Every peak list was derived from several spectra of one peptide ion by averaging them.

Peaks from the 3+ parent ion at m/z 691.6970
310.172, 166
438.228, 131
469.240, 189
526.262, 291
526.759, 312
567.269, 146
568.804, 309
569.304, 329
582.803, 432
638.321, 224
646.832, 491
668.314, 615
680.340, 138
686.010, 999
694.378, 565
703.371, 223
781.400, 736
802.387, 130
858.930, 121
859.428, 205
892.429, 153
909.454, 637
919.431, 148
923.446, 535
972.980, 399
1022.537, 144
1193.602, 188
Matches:
1. KVEISHWGNIQITEQYK, probability 99%
Modified residues: none
Molecular formula: C94H145N25O28
Monoisotopic mass: 2072.0691 Da
Ions assigned: 310.17 = y2, 438.23 = y3, 469.24 = b8++, 526.26 = b9++, 526.76 = b9++ isotope, 567.27 = y4, 582.80 = b10++, 638.32 = b11-NH3++, 646.83 = b11++, 668.31 = y5, 686.01 = prec-NH3+++, 694.38 = b6, 703.37 = b12++, 781.40 = y6, 802.39 = y13++, 858.93 = y14++, 859.43 = y14++ isotope, 892.43 = y7-NH3, 909.45 = y7, 923.45 = y15++, 972.98 = y16++, 1022.54 = y8, 1193.60 = y10

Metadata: Taxon: Zea mays. Fragmentation used: CID.